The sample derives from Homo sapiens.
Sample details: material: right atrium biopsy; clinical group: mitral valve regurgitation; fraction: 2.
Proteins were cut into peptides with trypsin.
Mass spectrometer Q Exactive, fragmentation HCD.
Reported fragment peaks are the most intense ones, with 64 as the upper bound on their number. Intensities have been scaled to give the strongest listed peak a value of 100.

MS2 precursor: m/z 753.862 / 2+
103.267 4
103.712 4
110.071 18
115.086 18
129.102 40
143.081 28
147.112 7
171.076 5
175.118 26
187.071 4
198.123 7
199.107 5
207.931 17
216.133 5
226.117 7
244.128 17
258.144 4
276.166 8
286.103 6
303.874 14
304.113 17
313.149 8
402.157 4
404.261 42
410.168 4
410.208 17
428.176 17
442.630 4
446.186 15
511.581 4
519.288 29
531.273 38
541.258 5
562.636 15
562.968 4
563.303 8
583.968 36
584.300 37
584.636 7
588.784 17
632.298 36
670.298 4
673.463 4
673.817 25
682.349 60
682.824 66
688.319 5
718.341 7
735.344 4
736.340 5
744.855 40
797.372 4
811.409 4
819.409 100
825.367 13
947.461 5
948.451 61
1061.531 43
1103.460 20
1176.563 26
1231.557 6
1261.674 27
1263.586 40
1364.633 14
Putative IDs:
- AATSDLEHYDKTR (prob. 99%)
Modifications: none | Molecular formula: C63H99N19O24 | Matched intensity: 76% | Cleavages seen: 12 of 12 | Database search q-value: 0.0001 | From protein: Nucleobindin-2 (NUCB2, P80303) | Residues: 161-173 | Neutral mass: 1505.709 Da
Identified fragments:
110.071 → imm. H
115.086 → a2
143.081 → b2
175.118 → y1
216.133 → a3
226.117 → b3-H2O
244.128 → b3
276.166 → y2
286.103 → internal-TSD-H2O
304.113 → internal-TSD
313.149 → b4-H2O
404.261 → y3
410.208 → y6++
428.176 → b5-H2O
446.186 → b5
519.288 → y4
531.273 → y8++
541.258 → b6-H2O
588.784 → y9++
632.298 → y10++
670.298 → b7-H2O
673.817 → y11-H2O++
682.349 → y5
682.824 → y11++
688.319 → b7
718.341 → y12++
744.855 → prec-H2O++
797.372 → a8
819.409 → y6
825.367 → b8
948.451 → y7
1061.531 → y8
1103.460 → b10
1176.563 → y9
1231.557 → b11
1263.586 → y10
1364.633 → y11